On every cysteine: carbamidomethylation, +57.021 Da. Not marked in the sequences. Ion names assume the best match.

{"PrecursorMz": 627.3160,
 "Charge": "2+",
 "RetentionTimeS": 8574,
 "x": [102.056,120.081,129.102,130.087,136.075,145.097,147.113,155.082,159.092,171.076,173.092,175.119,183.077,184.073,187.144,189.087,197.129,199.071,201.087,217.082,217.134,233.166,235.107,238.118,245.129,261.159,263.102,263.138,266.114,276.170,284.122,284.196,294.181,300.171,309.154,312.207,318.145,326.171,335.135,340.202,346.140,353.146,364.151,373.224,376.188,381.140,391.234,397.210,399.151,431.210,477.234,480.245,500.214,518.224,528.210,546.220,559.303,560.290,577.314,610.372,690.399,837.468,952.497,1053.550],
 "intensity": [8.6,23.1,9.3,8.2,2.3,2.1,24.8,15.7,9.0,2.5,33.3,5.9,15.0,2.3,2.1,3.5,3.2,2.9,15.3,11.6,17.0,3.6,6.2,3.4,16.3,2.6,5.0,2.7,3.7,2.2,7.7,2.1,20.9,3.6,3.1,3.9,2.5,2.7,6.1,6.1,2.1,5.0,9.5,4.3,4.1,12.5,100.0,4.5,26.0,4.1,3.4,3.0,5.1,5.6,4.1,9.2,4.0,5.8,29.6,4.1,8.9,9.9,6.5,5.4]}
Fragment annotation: 147.113 y1+ +K, 294.181 y2+ +F, 391.234 y3+ +P, 577.314 y4+ +W, 690.399 y5+ +L, 837.468 y6+ +F, 952.497 y7+ +N[Deamidated], 1053.550 y8+ +T, 201.087 b2+ +EA, 129.102 y1-H2O+, 130.087 y1-NH3+, 276.170 y2-H2O+, 373.224 y3-H2O+, 559.303 y4-H2O+, 560.290 y4-NH3+, 183.077 b2-H2O+, 284.122 b3-H2O+, 399.151 b4-H2O+, 546.220 b5-H2O+, 102.056 a1+, 173.092 a2+, 189.087 int. TN[Deamidated]-CO, 199.071 int. TN[Deamidated]-H2O, 217.082 int. TN[Deamidated], 217.134 int. PF-CO, 233.166 int. FL-CO, 235.107 int. N[Deamidated]F-CO, 245.129 int. PF, 261.159 int. FL, 263.102 int. N[Deamidated]F, 300.171 int. LW, 346.140 int. TN[Deamidated]F-H2O, 364.151 int. TN[Deamidated]F, 376.188 int. N[Deamidated]FL, 431.210 int. WPF, 477.234 int. TN[Deamidated]FL, 120.081 F immonium, 159.092 W immonium
Peptide: EATN[Deamidated]FLWPFK
Confidence: 99%
PTMs: deamidation on N4 | Share of listed intensity explained: 81% | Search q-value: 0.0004 | From protein: Large ribosomal subunit protein uL30 (rpl-7, O01802) | Precursor neutral mass: 1252.617 Da

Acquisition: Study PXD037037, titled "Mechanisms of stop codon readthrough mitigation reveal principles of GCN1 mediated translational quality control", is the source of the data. Organisms in this study: Caenorhabditis elegans and Homo sapiens. Peptides were produced with trypsin as the protease. Instrument used: Q Exactive HF. Fragmentation used: HCD.